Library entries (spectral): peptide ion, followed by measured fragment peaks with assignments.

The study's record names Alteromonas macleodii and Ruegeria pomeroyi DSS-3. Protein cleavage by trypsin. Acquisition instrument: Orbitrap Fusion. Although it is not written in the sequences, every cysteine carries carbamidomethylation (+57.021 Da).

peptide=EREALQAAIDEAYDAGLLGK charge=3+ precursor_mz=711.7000
155.081 13
157.134 14
159.092 45
166.050 20
171.113 56
173.092 41
175.119 22
183.076 47
185.129 10
186.087 19
197.128 11
200.103 82
201.087 26
204.134 38 <y2>
215.139 18
217.081 12
226.119 9
229.117 18
242.150 11 <int. AGL>
243.134 11
245.077 30
247.140 17
260.197 19
271.140 20 <int. QAA>
285.155 12
287.134 15
300.155 50
316.114 16 <int. DEA>
317.219 33 <y3>
324.129 9
331.232 12
340.155 14
341.182 19
358.169 30
364.189 21 <b6^2>
399.708 31 <b7^2>
402.212 12
402.270 10
412.219 9
419.240 33
430.302 9 <y4>
435.225 18 <b8^2>
457.234 11
487.324 19 <y5>
492.294 36
520.295 20
558.359 31 <y6>
599.319 23 <b5>
607.320 17
633.375 30
673.386 27 <y7>
676.343 16
679.838 19
682.019 10
694.375 9
706.353 11
727.373 39 <b6>
744.355 15
747.376 33
748.395 41
754.387 38
770.414 13 <a7>
798.409 52 <b7>
817.896 9
829.949 13
830.450 18
836.452 43 <y8>
841.455 25 <a8>
846.402 42
851.435 11 <b8-H2O>
867.473 69
869.447 100 <b8>
881.919 29
887.465 11
888.457 9
895.464 40
907.485 27 <y9>
930.984 15
931.481 29
933.456 17
954.531 13 <a9>
955.957 9
966.532 96
967.000 49
967.524 68
982.530 16 <b9>
1010.493 49
1022.508 11
1036.530 13 <y10>
1065.603 32
1097.550 14 <b10>
1115.536 16
1123.580 26
1151.555 42 <y11>
1252.615 16
1253.621 16
1264.641 9 <y12>
1324.658 10
1387.726 9
1388.747 9
Certainty: 99%

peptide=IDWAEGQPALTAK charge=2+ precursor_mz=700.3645
158.095 5
159.091 100 <imm. W>
159.112 3
169.097 10 <int. PA>
170.060 4
173.091 5 <int. TA>
173.128 4
175.119 11
183.112 6
185.164 2
186.087 5 <int. GQ>
187.071 3 <int. EG>
187.086 7
187.106 2
187.144 4 <int. LT-CO>
197.128 5 <int. LT-H2O>
201.086 8 <int. AE>
201.123 14 <a2>
213.102 4
215.138 5 <int. LT>
218.149 10 <y2>
226.118 6 <int. QP>
228.133 4
229.117 12 <b2>
230.130 11 <int. WA-CO>
235.119 19
241.097 5
242.149 4
249.159 28
256.092 4
258.125 12 <int. WA>
258.146 4
274.120 12 <int. DW-CO>
275.172 4
277.155 12
282.181 10 <int. PAL>
283.140 6 <int. GQP>
284.100 3
297.118 5 <int. EGQ-H2O>
302.113 16 <int. DW>
315.129 5 <int. EGQ>
319.196 24 <y3>
346.176 11
348.203 2
354.177 12 <int. GQPA>
364.187 5
365.221 7
370.138 4
373.148 8 <int. DWA>
383.227 6 <int. PALT>
387.166 5 <int. WAE>
408.189 2
415.198 17 <b3>
432.282 11 <y4>
436.253 2
440.229 4
445.246 4
449.237 6 <y9-NH3^2>
454.266 4 <int. PALTA>
467.261 5
486.232 7 <b4>
500.282 28
502.195 4 <int. DWAE>
502.274 8
538.299 4
568.306 4
577.796 6 <y11-NH3^2>
582.358 5 <y6-H2O>
600.370 69 <y6>
607.787 7
608.296 4
663.344 8
688.336 11
711.404 7 <y7-NH3>
712.393 4
728.421 4 <y7>
768.390 4
775.368 22
785.451 37 <y8>
823.377 9
848.413 7
849.408 11
885.417 4
886.399 5
896.487 6 <y9-H2O>
897.469 5 <y9-NH3>
903.425 18
914.492 38 <y9>
932.486 2
936.461 8
951.476 4
968.500 6 <y10-NH3>
985.531 37 <y10>
991.573 3
1002.496 9
1013.585 3
1122.553 8
1171.616 8 <y11>
1286.616 6
1287.637 5
Certainty: 99%

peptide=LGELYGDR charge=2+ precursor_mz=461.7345
155.044 2
156.076 2
158.092 14 <y1-NH3>
159.075 4
169.097 5
171.112 36 <b2>
172.071 3
173.127 3
175.119 56 <y1>
185.164 7
186.088 2
186.123 6
187.071 10
187.107 4
187.143 4
193.097 19
197.128 10
201.123 6
213.086 3
215.115 2
215.139 34
219.149 72
220.633 2
221.092 10
225.122 3
228.171 6
231.097 2
232.140 6
235.118 2
235.143 2
243.133 20
245.076 5
246.156 3
247.143 17
249.123 11
249.159 5
255.618 3 <y4^2>
260.196 7
268.137 2
272.160 7 <a3>
273.119 3 <y2-NH3>
277.117 9
277.153 2
290.112 4
290.145 3 <y2>
298.140 4
300.155 42 <b3>
316.161 9
326.179 2
330.138 8 <y3-NH3>
333.187 16
334.185 2
336.118 3 <int. YGD>
343.208 7
344.145 2
347.166 39 <y3>
359.029 5
375.229 2
380.228 2
385.242 2 <a4>
389.182 5
392.145 5
413.238 2 <b4>
415.225 2
418.197 3
423.236 4
427.181 2
432.256 40
440.261 34
464.249 7
476.282 10
490.249 5
493.202 11 <y4-NH3>
510.230 73 <y4>
530.257 2
531.300 2
547.283 48
569.304 7
587.313 5
589.327 4
602.342 3
605.324 19
606.289 3 <y5-NH3>
623.313 53 <y5>
658.313 13
659.308 5
676.324 100
698.343 6
704.392 12
717.371 2
734.344 6 <y6-H2O>
752.357 29 <y6>
774.344 2
781.381 3
791.366 6 <y7-H2O>
793.354 2
799.392 22
809.377 93 <y7>
823.393 37
927.486 8
Certainty: 99%